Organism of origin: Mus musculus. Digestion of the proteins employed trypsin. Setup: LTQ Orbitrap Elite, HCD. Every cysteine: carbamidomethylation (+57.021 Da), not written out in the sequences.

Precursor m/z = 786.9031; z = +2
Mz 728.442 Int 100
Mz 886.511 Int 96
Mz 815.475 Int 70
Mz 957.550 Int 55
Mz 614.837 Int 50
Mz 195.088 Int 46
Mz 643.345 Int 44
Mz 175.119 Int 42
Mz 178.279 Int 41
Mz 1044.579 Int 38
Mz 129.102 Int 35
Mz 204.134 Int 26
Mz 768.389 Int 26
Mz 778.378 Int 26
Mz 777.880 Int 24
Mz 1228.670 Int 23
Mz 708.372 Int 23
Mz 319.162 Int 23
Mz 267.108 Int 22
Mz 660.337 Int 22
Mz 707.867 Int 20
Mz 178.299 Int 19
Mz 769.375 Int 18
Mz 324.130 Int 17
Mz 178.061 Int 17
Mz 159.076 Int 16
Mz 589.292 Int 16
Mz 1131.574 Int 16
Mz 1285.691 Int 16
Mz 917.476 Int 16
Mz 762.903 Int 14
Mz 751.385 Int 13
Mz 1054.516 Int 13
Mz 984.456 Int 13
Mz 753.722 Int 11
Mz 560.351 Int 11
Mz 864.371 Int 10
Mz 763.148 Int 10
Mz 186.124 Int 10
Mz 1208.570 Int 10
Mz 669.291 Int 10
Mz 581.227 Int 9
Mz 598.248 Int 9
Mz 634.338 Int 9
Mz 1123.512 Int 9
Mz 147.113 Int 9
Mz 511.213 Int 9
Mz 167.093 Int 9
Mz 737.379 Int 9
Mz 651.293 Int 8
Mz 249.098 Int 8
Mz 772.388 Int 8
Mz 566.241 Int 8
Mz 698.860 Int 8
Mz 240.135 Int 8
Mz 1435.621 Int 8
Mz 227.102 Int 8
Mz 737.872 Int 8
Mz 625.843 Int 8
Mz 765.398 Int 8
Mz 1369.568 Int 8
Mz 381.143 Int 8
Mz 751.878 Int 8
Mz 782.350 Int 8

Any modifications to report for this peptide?
Negative.

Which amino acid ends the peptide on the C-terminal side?
That is arginine (R).

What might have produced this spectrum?
ASEGPSSAASPAGTVKR
P(correct): 99%
Lower-ranked matches: none

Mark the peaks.
175.119 y1, 560.351 y5, 728.442 y7, 815.475 y8, 886.511 y9, 957.550 y10, 1044.579 y11, 1228.670 y13, 614.837 y13++, 1285.691 y14, 643.345 y14++, 707.867 y15++, 751.385 y16++, 159.076 b2, 634.338 y14-H2O++, 698.860 y15-H2O++, 511.213 b6-H2O, 598.248 b7-H2O, 669.291 b8-H2O, 708.372 y15++ M+1